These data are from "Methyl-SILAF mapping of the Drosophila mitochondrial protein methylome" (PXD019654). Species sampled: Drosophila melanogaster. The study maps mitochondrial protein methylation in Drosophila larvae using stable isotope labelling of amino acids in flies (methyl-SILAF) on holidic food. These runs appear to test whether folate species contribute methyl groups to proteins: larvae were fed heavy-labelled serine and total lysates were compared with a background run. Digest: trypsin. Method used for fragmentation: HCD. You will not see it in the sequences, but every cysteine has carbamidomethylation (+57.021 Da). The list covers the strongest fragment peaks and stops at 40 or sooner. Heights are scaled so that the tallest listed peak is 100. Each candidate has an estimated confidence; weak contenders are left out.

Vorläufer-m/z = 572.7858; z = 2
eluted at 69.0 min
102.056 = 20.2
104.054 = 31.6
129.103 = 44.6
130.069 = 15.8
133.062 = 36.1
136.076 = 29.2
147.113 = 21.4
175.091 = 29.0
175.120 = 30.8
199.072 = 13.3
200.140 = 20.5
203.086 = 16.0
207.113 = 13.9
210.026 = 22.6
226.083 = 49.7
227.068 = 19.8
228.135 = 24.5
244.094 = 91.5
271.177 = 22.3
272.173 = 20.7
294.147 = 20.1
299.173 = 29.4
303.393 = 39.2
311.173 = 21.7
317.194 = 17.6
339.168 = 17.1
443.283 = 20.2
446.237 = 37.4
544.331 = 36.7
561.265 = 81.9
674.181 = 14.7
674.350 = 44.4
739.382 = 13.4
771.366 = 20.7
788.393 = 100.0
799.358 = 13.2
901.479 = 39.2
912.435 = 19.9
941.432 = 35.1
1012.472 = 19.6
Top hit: ENINIDEAAR
P(correct): 99%
Modifications: none
Elemental formula: C46H77N15O19
Precursor mass error: +4.4 ppm
Share of listed intensity explained: 51%
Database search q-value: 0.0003
Source protein: Rab32, isoform B (Rab32, A1Z7S3)
Protein positions: 636-645
Observed mass: 1143.557 Da
Peak assignments:
102.056 = 20.2 [a1]
104.054 = 31.6 [unassigned]
129.103 = 44.6 [unassigned]
130.069 = 15.8 [unassigned]
133.062 = 36.1 [unassigned]
136.076 = 29.2 [unassigned]
147.113 = 21.4 [unassigned]
175.091 = 29.0 [unassigned]
175.120 = 30.8 [y1]
199.072 = 13.3 [unassigned]
200.140 = 20.5 [internal NI-CO]
203.086 = 16.0 [unassigned]
207.113 = 13.9 [unassigned]
210.026 = 22.6 [unassigned]
226.083 = 49.7 [b2-H2O]
227.068 = 19.8 [b2-NH3]
228.135 = 24.5 [internal NI]
244.094 = 91.5 [b2]
271.177 = 22.3 [unassigned]
272.173 = 20.7 [unassigned]
294.147 = 20.1 [unassigned]
299.173 = 29.4 [unassigned]
303.393 = 39.2 [unassigned]
311.173 = 21.7 [unassigned]
317.194 = 17.6 [y3]
339.168 = 17.1 [b3-H2O]
443.283 = 20.2 [unassigned]
446.237 = 37.4 [y4]
544.331 = 36.7 [unassigned]
561.265 = 81.9 [y5]
674.181 = 14.7 [unassigned]
674.350 = 44.4 [y6]
739.382 = 13.4 [unassigned]
771.366 = 20.7 [y7-NH3]
788.393 = 100.0 [y7]
799.358 = 13.2 [unassigned]
901.479 = 39.2 [y8]
912.435 = 19.9 [unassigned]
941.432 = 35.1 [unassigned]
1012.472 = 19.6 [unassigned]